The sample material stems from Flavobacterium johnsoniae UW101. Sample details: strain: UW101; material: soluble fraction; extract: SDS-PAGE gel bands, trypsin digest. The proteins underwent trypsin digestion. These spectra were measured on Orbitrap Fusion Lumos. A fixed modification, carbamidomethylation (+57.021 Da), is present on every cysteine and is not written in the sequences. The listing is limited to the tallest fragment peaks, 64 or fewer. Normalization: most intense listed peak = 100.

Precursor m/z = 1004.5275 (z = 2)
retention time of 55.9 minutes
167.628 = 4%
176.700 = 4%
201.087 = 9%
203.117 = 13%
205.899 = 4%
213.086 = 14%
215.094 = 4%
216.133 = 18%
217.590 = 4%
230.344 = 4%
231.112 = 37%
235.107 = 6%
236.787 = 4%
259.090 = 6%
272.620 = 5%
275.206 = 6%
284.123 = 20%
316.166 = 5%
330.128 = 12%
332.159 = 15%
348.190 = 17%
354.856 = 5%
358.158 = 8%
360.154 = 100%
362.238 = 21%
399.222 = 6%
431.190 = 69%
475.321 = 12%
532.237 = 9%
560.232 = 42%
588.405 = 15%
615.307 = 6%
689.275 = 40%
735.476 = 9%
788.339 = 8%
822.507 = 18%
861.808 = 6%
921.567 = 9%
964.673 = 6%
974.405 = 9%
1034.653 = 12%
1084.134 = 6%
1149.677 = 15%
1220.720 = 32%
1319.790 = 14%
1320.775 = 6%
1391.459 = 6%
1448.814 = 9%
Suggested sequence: (+26)-FGEAEEVADLVSFLISKK [highly likely, 90%]
PTMs: an acetaldehyde adduct on the N-terminus; Theoretical neutral mass: 2007.0565 Da; Intensity explained: 83%; Bonds covered: 15 of 17; From protein: Short-chain dehydrogenase/reductase SDR (Fjoh_1107, A5FKY1); Taxon: Flavobacterium johnsoniae; Precursor neutral mass: 2007.040 Da; Order not shown by the fragments: F1-G2
Fragment ions: 201.087 is internal-EA, 203.117 is a2, 216.133 is internal-SK, 231.112 is b2, 235.107 is internal-SF, 259.090 is internal-EE, 275.206 is y2, 330.128 is internal-EAE, 332.159 is a3, 348.190 is internal-SFL, 358.158 is internal-EEV, 360.154 is b3, 362.238 is y3, 399.222 is internal-VADL, 431.190 is b4, 475.321 is y4, 532.237 is a5, 560.232 is b5, 588.405 is y5, 689.275 is b6, 735.476 is y6, 788.339 is b7, 822.507 is y7, 921.567 is y8, 974.405 is b9, 1034.653 is y9, 1149.677 is y10, 1220.720 is y11, 1319.790 is y12